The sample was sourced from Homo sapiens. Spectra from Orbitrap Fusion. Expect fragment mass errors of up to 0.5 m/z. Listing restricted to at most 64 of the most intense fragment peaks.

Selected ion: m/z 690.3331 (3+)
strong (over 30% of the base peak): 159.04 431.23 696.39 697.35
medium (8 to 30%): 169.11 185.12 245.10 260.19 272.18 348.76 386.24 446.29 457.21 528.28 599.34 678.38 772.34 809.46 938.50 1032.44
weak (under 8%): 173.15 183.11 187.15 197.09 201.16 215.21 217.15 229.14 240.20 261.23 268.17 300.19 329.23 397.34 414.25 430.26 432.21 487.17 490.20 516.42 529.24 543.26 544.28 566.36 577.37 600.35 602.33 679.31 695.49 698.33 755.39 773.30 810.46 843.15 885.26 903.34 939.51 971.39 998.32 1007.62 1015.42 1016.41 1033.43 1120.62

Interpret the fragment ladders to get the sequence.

A precursor at m/z 690.3331 with charge 3+ means a neutral mass of 2067.977 Da.

Reading from the C-terminal end, the y series starts at water plus a proton (19.018):
y(n) 185.12: +166.10 = residues left unassigned
y(n) 272.18: +87.06 = S
y(n) 386.24: +114.06 = N
y(n) 457.21: +70.97 = A
y(n) 528.28: +71.07 = A
y(n) 599.34: +71.06 = A
y(n) 696.39: +97.05 = P
y(n) 809.46: +113.07 = L/I
y(n) 938.50: +129.04 = E
Delta mass, final y ion to intact peptide (MH+): 1130.48 = residues left unassigned

b series | from N-terminus | start H+ (1.007):
b2 215.21: +214.20 = possibly D + V, or L/I + T
b4 414.25: +199.04 = possibly A + K/Q
b5 543.26: +129.01 = E
b7 772.34: +229.08 = possibly D + N, or K/Q + T
b8 903.34: +131.00 = M
b9 1032.44: +129.10 = E

From b 1032.44, y 938.50 and the neutral mass: 99.05 = V

Sequence with mass gaps: <gap 214.20><gap 199.04>E<gap 229.08>MEVELPAAANS<gap 166.10>. L stands for leucine or isoleucine, which have the same mass.

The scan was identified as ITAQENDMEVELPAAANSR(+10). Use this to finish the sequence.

214.20: IT, 214.132 by calculation
199.04: AQ, 199.096 by calculation
229.08: ND, 229.070 by calculation
166.10: R(+10), 166.109 by calculation
Whole peptide: calculated 2067.977 Da, measured 2067.977.

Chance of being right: 99%
Assigned peaks: y1 (185.12) | y2 (272.18) | y3 (386.24) | y4 (457.21) | y4 2+ (229.14) | y5 (528.28) | y6 (599.34) | y6 2+ (300.19) | y7 (696.39) | y7 2+ (348.76) | y8 (809.46) | y9 (938.50) | b2 (215.21) | b4 (414.25) | b5 (543.26) | b7 (772.34) | b8 (903.34) | b9 (1032.44) | b10 2+ (566.36) | b2-H2O (197.09) | b3-H2O (268.17) | b9-NH3 (1015.42) | a2 (187.15) | y7-H2O or b12-H2O 2+ (678.38) | y5 isotope (529.24) | y6 isotope (600.35) | y7 isotope (697.35) | y8 isotope (810.46) | y9 isotope (939.51) | b9-NH3 isotope (1016.41) | b9 isotope (1033.43)